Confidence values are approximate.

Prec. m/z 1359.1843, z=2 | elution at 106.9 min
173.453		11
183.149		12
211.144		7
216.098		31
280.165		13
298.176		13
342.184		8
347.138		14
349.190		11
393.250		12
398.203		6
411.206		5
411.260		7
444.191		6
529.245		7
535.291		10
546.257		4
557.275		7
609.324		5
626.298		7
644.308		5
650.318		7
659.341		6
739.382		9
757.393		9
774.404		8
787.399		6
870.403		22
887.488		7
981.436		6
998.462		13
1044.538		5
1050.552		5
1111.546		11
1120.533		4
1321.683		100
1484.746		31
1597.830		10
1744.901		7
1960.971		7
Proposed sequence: SQMPISISEFLYPLLQGYDSVAMK
P(correct): 99%
PTMs: none | Chemical formula: C124H193N27O37S2 | Intensity explained: 81% | Bonds covered: 16 of 23 | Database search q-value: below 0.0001 | Organism: Sulfurospirillum multivorans | Order taken from the database: S1-Q2, S8-E9, P13-L14, G17-Y18, S20-V21, A22-K24
Peaks accounted for: y3+ = 349.190 | y5+ = 535.291 | y6+ = 650.318 | y8+ = 870.403 | y9+ = 998.462 | y10+ = 1111.546 | y12+ = 1321.683 | y13+ = 1484.746 | y14+ = 1597.830 | y15+ = 1744.901 | y17+ = 1960.971 | b2+ = 216.098 | b3+ = 347.138 | b4+ = 444.191 | b5+ = 557.275 | b6+ = 644.308 | b7+ = 757.393 | b10+ = 1120.533 | y9-NH3+ = 981.436 | b6-H2O+ = 626.298 | b7-H2O+ = 739.382 | int(PI-CO) = 183.149 | int(PI) = 211.144 | int(PIS-H2O) = 280.165 | int(PIS) = 298.176 | int(MPI) = 342.184 | int(PISI) = 411.260

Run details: Species in the dataset: Sulfurospirillum multivorans and Sulfurospirillum cavolei NBRC 109482. Sample details: material: cells; extract: crude extract, short SDS gel cleanup. The enzyme used for digestion was trypsin. The fragmentation method was HCD, and the measurements were made on Orbitrap Fusion.